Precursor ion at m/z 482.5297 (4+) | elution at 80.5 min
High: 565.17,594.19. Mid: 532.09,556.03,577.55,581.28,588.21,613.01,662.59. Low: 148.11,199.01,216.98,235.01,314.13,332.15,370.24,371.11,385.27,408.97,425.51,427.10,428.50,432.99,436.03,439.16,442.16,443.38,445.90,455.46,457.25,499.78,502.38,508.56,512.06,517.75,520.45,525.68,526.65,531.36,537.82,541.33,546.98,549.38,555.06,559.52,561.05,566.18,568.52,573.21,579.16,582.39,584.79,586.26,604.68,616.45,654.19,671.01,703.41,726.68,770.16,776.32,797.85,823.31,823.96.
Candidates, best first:
  KKDRIVDALNAVKAAVSE (0.99)
Modifications: none; Calculated mass: 1926.0898 Da; Error: -0.1 ppm; Intensity explained: 66%; Bond coverage: 8 of 17; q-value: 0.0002; Source protein: Heat shock protein 60, mitochondrial (hsp60, Q09864); Position in protein: 424-441; Observed mass: 1926.090 Da; Order not shown by the fragments: K1-L9
Labelled peaks:
* 148.11 = y1
* 235.01 = y2
* 520.45 = b9(2+)
* 532.09 = b15(3+)
* 565.17 = b16(3+)
* 577.55 = b10(2+)
* 588.21 = b17-H2O(3+)
* 594.19 = y12(2+) or b17(3+)
* 604.68 = b11-NH3(2+) or y6
* 613.01 = b11(2+)
* 662.59 = b12(2+)
* 703.41 = y7
* 726.68 = b13(2+)

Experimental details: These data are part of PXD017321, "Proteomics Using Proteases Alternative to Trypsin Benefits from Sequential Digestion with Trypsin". The biological source of the sample is Schizosaccharomyces pombe OY26. The study compares proteases alternative to trypsin (elastase, AspN, GluC, chymotrypsin, proteinase K), alone or in sequential digestion with trypsin, for protein identification and sequence coverage in fission yeast whole cell lysates. The runs deposited here are replicate digests of one lysate with AspN or GluC. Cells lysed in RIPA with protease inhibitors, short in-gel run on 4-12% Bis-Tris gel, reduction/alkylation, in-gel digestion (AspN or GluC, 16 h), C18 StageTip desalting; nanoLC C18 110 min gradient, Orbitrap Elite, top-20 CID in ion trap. Cleaved with Glu-C. Instrument used: LTQ Orbitrap Elite. Fragmentation used: CID. Fragments were measured at unit resolution, so match them within 0.5 m/z.